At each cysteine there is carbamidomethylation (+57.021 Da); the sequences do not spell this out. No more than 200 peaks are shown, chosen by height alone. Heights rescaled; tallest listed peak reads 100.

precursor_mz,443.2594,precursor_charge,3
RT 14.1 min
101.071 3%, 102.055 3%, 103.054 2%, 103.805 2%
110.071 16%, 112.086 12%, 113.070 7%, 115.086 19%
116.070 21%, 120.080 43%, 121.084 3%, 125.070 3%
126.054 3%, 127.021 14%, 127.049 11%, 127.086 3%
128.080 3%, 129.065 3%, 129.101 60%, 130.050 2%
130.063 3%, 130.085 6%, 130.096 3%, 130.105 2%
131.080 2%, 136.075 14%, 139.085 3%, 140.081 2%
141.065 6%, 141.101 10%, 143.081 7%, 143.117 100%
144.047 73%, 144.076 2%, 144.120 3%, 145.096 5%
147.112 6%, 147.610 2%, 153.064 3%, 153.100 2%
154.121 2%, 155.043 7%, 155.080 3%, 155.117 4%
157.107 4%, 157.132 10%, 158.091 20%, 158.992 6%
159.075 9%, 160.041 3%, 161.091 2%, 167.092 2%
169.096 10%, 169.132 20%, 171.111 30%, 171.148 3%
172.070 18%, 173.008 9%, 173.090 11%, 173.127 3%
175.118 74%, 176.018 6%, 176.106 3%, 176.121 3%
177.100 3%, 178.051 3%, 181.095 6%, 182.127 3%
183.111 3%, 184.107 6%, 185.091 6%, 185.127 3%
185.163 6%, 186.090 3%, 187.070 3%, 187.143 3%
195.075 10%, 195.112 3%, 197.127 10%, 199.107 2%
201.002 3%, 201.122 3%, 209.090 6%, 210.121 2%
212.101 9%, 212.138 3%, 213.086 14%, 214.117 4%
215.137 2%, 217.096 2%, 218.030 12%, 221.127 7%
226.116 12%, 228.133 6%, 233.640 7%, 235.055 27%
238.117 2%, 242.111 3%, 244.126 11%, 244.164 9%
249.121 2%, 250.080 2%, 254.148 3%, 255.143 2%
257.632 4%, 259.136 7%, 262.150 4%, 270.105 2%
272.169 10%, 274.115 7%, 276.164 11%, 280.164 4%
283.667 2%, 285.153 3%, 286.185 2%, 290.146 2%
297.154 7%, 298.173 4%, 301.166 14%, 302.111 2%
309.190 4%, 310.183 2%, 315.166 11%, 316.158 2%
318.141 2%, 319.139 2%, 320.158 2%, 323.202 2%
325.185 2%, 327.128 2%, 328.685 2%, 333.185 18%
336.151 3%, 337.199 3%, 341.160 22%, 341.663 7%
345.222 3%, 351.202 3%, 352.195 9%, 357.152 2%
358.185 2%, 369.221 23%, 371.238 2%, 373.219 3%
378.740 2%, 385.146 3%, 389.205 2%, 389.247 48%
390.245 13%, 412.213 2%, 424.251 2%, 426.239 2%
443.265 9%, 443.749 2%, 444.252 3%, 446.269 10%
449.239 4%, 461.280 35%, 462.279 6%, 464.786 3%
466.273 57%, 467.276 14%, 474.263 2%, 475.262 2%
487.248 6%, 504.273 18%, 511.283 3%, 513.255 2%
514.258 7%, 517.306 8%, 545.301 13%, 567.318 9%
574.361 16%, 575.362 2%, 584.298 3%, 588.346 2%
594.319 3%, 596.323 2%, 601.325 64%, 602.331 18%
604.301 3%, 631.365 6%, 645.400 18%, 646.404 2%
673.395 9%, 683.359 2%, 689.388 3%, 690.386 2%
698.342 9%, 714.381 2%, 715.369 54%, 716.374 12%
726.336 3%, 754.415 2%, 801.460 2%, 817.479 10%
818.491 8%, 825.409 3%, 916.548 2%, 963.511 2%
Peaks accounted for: 147.11 y1 +K, 390.25 y3 +SR, 461.28 y4 +A, 574.36 y5 +I, 645.40 y6 +A, 323.20 y6 2+, 817.48 y8 +TA, 916.55 y9 +V, 244.13 b2 +DK, 315.17 b3 +A, 412.21 b4 +P, 511.28 b5 +V, 683.36 b7 +TA, 754.42 b8 +A, 129.10 y1-H2O, 130.09 y1-NH3, 286.19 y2-NH3, 373.22 y3-NH3, 226.12 b2-H2O, 297.15 b3-H2O, 594.32 b6-H2O, 333.19 b7-H2O 2+, 504.27 b11-H2O 2+, 112.09 R-NH3 immonium, 462.28 y4 isotope, 575.36 y5 isotope, 646.40 y6 isotope
Suggested sequence: DKAPVTAAIASRK - fairly confident, 90%
Mods: none; Theoretical neutral mass: 1326.7619 Da; Mass error: -4.2 ppm; Intensity explained: 16%; Backbone bonds with an ion: 9 of 12; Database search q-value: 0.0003; Protein match: ATP-dependent RNA helicase (SCO4096, Q9RKJ0); Order not fixed by the main ion series: D1-K2, T6-A7, S11-R12

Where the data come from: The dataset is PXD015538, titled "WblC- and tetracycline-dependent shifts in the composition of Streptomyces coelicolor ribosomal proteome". Source species: Streptomyces coelicolor A3(2). Sample conditions: strain: A3(2); material: 70S ribosome fraction; genotype: wild type; treatment: untreated. Enzyme used for proteolysis: trypsin. MS2 spectra: HCD, acquired on Q Exactive.